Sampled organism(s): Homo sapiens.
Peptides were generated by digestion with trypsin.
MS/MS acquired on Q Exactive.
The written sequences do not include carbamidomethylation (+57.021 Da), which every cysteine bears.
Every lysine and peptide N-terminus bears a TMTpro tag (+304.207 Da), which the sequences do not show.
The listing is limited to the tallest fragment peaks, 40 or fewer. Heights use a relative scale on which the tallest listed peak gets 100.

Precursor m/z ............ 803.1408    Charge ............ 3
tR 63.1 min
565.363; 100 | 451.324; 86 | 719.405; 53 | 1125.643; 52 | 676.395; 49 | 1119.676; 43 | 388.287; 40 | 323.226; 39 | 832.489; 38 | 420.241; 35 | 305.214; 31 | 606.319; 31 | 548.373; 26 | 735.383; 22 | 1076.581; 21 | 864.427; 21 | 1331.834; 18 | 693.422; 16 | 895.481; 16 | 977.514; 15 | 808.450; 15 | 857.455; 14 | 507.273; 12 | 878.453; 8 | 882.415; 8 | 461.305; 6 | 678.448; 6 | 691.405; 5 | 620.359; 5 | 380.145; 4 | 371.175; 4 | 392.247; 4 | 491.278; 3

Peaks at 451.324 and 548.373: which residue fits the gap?
Gap: 97.049 | Match: proline (P) | Residue mass: 97.053

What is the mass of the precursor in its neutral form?
M = (m/z − 1.00728) × 3 = 2406.401 Da.

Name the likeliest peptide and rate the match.
SDIDEIVLVGGSTRIPK, 99%

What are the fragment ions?
cleaved tag (305.214); b1+ (392.247); y1+ (451.324); b2+ (507.273); y2+ (548.373); b3+ (620.359); b4+ (735.383); b5+ (864.427); b6+ (977.514); b7+ (1076.581); y8+ (1119.676); y10+ (1331.834)

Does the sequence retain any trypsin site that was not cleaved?
1 skipped, after R14.